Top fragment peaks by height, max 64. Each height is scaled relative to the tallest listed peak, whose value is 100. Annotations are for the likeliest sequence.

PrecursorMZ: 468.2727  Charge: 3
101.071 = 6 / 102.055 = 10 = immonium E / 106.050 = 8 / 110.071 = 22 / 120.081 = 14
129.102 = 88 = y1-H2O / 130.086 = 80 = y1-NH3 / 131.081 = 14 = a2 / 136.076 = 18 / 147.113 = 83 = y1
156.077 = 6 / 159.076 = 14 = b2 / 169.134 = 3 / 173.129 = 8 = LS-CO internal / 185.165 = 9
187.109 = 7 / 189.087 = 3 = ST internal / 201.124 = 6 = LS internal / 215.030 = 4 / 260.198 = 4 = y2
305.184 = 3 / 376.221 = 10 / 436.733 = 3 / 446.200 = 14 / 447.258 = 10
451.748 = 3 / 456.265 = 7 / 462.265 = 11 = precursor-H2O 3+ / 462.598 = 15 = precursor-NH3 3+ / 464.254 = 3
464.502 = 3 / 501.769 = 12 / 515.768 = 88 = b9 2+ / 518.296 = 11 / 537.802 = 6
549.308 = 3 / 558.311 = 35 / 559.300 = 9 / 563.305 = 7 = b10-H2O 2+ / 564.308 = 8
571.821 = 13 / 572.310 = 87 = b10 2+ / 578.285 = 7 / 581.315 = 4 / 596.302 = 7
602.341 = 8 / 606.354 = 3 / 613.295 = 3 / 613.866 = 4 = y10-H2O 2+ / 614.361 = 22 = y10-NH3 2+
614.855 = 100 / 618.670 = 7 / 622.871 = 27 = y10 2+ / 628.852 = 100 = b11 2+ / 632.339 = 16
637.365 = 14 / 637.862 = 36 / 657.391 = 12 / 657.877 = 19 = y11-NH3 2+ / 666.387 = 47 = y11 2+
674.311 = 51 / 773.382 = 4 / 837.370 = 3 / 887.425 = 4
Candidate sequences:
* ASTLSRREELLK (fairly high, 90%)
Formula: C59H107N19O20
Matched intensity: 58%
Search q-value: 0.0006
From protein: Zinc finger CCCH domain-containing protein 18 (Zc3h18, Q0P678)
Species: Mus musculus
Residues whose order the peaks leave open: T3-E9
Further peaks fit a co-eluting peptide: SRSDIDVNAAASAK (3+), giving 305.184 y3, 376.221 y4, 446.200 b4, 447.258 y5, 518.296 y6, 632.339 y7, 674.311 b6, 773.382 b7, 887.425 b8

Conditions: Derived from Mus musculus. Recorded for this sample: strain: C57BL/10J; extract: SDS lysate, MED FASP LysC and trypsin digest. The protein sample was treated with trypsin for digestion. These are HCD spectra acquired on Q Exactive HF.